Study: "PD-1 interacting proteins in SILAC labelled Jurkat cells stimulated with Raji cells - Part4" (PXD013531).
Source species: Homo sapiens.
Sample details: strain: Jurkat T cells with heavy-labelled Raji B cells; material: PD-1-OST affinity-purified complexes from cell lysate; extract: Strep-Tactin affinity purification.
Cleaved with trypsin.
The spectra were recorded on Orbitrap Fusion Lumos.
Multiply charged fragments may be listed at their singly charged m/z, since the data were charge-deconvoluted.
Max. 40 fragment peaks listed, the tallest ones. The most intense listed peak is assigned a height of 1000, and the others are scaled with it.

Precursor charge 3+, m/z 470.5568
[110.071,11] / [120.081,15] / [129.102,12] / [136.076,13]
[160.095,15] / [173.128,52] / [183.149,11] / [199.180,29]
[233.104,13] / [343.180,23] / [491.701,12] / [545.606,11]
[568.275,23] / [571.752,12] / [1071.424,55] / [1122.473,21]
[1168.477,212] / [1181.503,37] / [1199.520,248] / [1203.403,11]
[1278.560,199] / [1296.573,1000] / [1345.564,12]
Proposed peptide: LPGGNEIGMVAWK with a calcium ion in place of two protons (+37.947 Da); the site is not settled 0.40
Neutral mass: 1408.649 Da
Peak labels:
571.75,y10++
1199.52,y11
1296.57,y12
129.10,y1-H2O
1181.50,y11-H2O
1278.56,y12-H2O
183.15,a2